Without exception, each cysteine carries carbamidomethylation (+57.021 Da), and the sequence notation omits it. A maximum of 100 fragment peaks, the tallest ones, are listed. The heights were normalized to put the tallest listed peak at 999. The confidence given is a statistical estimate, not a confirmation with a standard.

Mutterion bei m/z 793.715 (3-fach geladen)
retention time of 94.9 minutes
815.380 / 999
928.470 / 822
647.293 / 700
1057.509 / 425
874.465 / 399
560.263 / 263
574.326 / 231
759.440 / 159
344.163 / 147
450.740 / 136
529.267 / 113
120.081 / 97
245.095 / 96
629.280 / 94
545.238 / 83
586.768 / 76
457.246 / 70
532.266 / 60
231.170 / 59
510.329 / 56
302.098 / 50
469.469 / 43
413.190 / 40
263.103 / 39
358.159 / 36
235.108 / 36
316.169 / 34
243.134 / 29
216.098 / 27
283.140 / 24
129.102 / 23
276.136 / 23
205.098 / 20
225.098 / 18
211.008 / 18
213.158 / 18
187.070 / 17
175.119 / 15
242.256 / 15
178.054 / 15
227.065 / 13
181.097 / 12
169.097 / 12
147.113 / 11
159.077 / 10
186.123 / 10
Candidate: FGAFHSPALEDADFDGKPM(+15.99)VLV
Posterior probability: 0.55
Close rivals: FGAFHSPALEDADFDGKP(+15.99)MVLV 0.40
The peaks do not settle the modification site.
Protein match: EH domain-containing protein 2 (EHD2, Q9NZN4) | Position in protein: 42-63 | Organism: Homo sapiens | Precursor neutral mass: 2378.123 Da
Explained peaks (first sequence):
  815.380 b8
  928.470 b9
  647.293 b6
  1057.509 b10
  874.465 y8
  560.263 b5
  574.326 y5
  759.440 y7
  344.163 internal-PM(+15.99)V
  529.267 b10²⁺
  120.081 imm(F)
  245.095 internal-PM(+15.99)
  629.280 b6-H2O
  586.768 b11²⁺
  457.246 internal-PM(+15.99)VL
  532.266 a5
  231.170 y2
  510.329 y5-CH4SO
  302.098 internal-DAD
  413.190 internal-GAFH
  263.103 internal-DF
  358.159 internal-LED
  235.108 internal-DF-CO
  243.134 internal-LE
  276.136 b3
  205.098 b2
  225.098 internal-HS
  213.158 y2-H2O
  187.070 internal-DA
  169.097 internal-PA
  159.077 internal-DA-CO
  186.123 internal-GK

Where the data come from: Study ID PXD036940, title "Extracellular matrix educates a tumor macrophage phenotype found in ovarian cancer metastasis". The sample was taken from Homo sapiens. Experimental condition: clinical group: ovarian cancer metastasis; extract: ECM enrichment, urea solubilization, trypsin digest. Proteins were proteolysed with trypsin. For these measurements the instrument was Q Exactive.